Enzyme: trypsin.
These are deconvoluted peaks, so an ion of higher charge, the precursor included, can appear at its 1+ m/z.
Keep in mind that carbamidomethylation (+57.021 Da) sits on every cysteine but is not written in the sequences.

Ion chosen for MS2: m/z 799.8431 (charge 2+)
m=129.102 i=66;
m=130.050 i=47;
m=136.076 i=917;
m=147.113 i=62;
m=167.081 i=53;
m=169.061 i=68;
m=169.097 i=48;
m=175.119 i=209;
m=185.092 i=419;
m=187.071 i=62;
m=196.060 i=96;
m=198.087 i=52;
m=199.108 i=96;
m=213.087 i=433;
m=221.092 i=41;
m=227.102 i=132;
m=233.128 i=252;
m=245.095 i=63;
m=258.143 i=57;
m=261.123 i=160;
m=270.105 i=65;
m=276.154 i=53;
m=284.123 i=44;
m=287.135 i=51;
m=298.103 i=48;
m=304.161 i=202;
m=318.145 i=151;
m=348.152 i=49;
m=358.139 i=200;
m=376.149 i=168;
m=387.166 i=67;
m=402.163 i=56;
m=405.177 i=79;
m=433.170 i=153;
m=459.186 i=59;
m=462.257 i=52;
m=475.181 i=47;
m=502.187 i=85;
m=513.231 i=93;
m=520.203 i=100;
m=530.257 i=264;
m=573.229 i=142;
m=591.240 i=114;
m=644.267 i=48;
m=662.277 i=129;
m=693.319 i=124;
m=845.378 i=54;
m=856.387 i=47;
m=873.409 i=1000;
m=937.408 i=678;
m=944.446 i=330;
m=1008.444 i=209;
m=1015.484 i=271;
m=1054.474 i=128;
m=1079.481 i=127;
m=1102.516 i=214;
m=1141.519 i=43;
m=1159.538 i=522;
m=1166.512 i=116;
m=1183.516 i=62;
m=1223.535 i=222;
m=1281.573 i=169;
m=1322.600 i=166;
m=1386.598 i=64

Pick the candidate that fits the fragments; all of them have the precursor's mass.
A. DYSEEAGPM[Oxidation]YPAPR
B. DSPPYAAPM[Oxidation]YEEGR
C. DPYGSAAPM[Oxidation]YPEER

The peptide is DPYGSAAPM[Oxidation]YPEER (C). Per candidate, the matched b and y ions number 1 for A, 1 for B and 16 for C.

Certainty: near certain
Interpreted peaks:
- y7-CH4SO, 873.409
- imm(Y), 136.076
- y7, 937.408
- y11-CH4SO, 1159.538
- b2, 213.087
- a2, 185.092
- y8-CH4SO, 944.446
- y9-CH4SO, 1015.484
- y4, 530.257
- internal PY-CO, 233.128
- y11, 1223.535
- y10-CH4SO, 1102.516
- y8, 1008.444
- y1, 175.119
- y2, 304.161
- b3-H2O, 358.139
- b3, 376.149
- y12-CH4SO, 1322.600
- internal PY, 261.123
- b4, 433.170
- internal PYG, 318.145
- b6-H2O, 573.229
- internal PE, 227.102
- b7, 662.277
- y9, 1079.481
- y5, 693.319
- y10, 1166.512
- b6, 591.240
- b5, 520.203
- internal PE-CO, 199.108
- y4-NH3, 513.231
- b5-H2O, 502.187
- a4, 405.177
- internal AAPM[Oxidation], 387.166
- y12, 1386.598
- internal PM[Oxidation], 245.095
- y2-NH3, 287.135
- a3, 348.152
- internal AP, 169.097
- b7-H2O, 644.267
- internal YG, 221.092